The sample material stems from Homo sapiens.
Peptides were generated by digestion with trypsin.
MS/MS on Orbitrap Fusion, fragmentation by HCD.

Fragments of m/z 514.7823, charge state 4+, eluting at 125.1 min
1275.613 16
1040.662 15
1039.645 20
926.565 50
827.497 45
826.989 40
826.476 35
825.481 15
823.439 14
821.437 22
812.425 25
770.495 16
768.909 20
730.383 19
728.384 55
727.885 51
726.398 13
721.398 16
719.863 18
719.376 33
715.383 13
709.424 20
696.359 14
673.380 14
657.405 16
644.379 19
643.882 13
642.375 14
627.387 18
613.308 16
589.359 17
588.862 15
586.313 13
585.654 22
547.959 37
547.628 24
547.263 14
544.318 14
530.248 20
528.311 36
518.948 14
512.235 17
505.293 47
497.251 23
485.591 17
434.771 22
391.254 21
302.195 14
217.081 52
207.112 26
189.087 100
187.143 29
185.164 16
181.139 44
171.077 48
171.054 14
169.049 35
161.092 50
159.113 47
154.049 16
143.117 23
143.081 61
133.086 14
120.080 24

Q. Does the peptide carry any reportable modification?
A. Yes. Modification list: a heavy SILAC label on K18.

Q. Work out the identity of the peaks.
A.
y3 +HVK[+8.0142] 391.25
y4 +H 528.31
y5 +V 627.39
y7 +SL 827.50
y8 +V 926.57
y9 +I 1039.65
y10^2 +H 588.86
y12^2 +IQ 709.42
y14^2 +SF 826.48
b2 +ST 189.09
b13^2 715.38
y11-H2O^2 643.88
y11-NH3^2 644.38
b2-H2O 171.08
a2 161.09
imm F 120.08
y10^2 isotope 589.36

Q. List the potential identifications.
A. STSESFIQHIVSLVHHVK[+8.0142] [very strong]

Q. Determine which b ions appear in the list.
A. b2 and b13.